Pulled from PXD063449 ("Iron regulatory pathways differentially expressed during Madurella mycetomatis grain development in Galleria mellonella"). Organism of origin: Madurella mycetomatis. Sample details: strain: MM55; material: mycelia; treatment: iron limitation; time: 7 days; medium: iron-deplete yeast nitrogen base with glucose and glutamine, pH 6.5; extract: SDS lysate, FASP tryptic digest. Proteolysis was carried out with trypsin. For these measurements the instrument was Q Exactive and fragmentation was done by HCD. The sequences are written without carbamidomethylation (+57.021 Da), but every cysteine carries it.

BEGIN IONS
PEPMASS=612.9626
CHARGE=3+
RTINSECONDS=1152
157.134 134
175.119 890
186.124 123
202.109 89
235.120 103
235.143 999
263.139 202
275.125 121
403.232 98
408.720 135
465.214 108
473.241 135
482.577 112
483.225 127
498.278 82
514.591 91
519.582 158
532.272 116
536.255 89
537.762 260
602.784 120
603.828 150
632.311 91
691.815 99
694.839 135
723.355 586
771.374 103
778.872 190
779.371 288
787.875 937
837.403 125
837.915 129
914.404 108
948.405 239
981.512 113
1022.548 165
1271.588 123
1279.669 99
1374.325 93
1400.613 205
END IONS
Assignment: YVEGGKEEEQRELDR
Match confidence: 0.99
Other contenders: none found
Formula: C76H121N23O30
Calculated monoisotopic mass: 1835.8650 Da
Error: +0.5 ppm
Matched intensity: 63%
Cleavages seen: 10 of 14
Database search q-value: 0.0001
Protein: V-type proton ATPase subunit C (MMYC01_208861, A0A175VV73)
Observed mass: 1835.866 Da
Assigned peaks: y1 175.119; y3 403.232; y4 532.272; y6 2+ 408.720; y7 2+ 473.241; y8 2+ 537.762; y11 2+ 694.839; y12 2+ 723.355; y13 2+ 787.875; y14 2+ 837.403; b2 263.139; y13-H2O 2+ 778.872; a2 235.143; GK internal 186.124; y13-H2O 2+ isotope 779.371